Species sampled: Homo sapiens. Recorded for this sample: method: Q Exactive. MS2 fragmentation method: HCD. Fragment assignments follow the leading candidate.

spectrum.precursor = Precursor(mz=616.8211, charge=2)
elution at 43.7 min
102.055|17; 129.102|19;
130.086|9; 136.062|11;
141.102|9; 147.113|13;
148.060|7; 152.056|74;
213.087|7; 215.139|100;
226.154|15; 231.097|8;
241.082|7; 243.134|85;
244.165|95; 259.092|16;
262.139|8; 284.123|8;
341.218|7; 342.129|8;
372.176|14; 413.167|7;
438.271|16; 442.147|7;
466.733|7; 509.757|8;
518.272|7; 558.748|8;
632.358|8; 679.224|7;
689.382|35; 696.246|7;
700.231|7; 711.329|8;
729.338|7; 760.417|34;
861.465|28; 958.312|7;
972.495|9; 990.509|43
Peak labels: 147.113 (y1), 244.165 (y2), 632.358 (y6), 689.382 (y7), 760.417 (y8), 861.465 (y9), 990.509 (y10), 243.134 (b2), 372.176 (b3), 129.102 (y1-18), 130.086 (y1-17), 226.154 (y2-18), 972.495 (y10-18), 215.139 (a2), 213.087 (internal-ET-18), 231.097 (internal-ET), 241.082 (internal-EE-18), 259.092 (internal-EE), 102.055 (E immonium)
Candidate: LEETAGSTSIPK, 99%
PTMs: none; Formula: C52H89N13O21; Theoretical neutral mass: 1231.6296 Da; Precursor error: -1.6 ppm; Backbone bonds with an ion: 7 of 11; Protein: Nucleolar protein 56 (NOP56, O00567); Residues: 522-533; Residues whose order the peaks leave open: L1-E2, S7-I10